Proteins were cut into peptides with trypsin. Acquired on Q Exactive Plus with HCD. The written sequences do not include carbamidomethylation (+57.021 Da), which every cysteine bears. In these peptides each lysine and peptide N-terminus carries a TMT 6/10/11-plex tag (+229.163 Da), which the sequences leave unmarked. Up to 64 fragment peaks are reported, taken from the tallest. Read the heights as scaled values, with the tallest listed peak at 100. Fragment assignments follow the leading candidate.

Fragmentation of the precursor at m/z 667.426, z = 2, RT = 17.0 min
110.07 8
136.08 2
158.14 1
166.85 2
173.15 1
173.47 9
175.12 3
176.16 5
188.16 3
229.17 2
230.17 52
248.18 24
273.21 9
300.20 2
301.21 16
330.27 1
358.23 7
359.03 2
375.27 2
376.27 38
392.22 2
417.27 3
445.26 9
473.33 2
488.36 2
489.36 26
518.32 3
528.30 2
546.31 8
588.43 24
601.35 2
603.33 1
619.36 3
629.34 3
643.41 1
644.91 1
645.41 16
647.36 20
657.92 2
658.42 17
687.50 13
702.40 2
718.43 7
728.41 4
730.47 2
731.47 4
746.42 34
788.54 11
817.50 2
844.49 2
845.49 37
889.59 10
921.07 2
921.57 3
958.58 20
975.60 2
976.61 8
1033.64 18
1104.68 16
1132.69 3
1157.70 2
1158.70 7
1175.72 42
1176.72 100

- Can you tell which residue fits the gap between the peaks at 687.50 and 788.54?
  Spacing 101.04 -> threonine (T), residue mass 101.05.

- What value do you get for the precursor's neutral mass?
  The expression (m/z − 1.00728) × 2 evaluates to 1332.837 Da.

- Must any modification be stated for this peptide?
  Negative.

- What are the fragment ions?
  230.17 is whole tag, 376.27 is y1, 845.49 is b7, 746.42 is b6, 489.36 is y2, 588.43 is y3, 647.36 is b5, 958.58 is b8, 1033.64 is y8, 658.42 is precursor-H2O^2+, 301.21 is b1, 687.50 is y4, 788.54 is y5, 889.59 is y6, 445.26 is b3, 273.21 is a1, 546.31 is b4, 718.43 is a6, 358.23 is b2, 728.41 is b6-H2O, 518.32 is a4, 417.27 is a3, 629.34 is b5-H2O, 619.36 is a5, 817.50 is a7, 528.30 is b4-H2O

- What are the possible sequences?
  AGSTTVVLK (almost certain, 99%)

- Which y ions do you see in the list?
  y1, y2, y3, y4, y5, y6 and y8.

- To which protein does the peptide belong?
  MYND-type domain-containing protein (CTHT_0062990, G0SE98, Chaetomium thermophilum), residues 123 to 131.

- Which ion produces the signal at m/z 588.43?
  The peak at m/z 588.43 comes from y3, that is, the last 3 residues (VLK), charge 1+.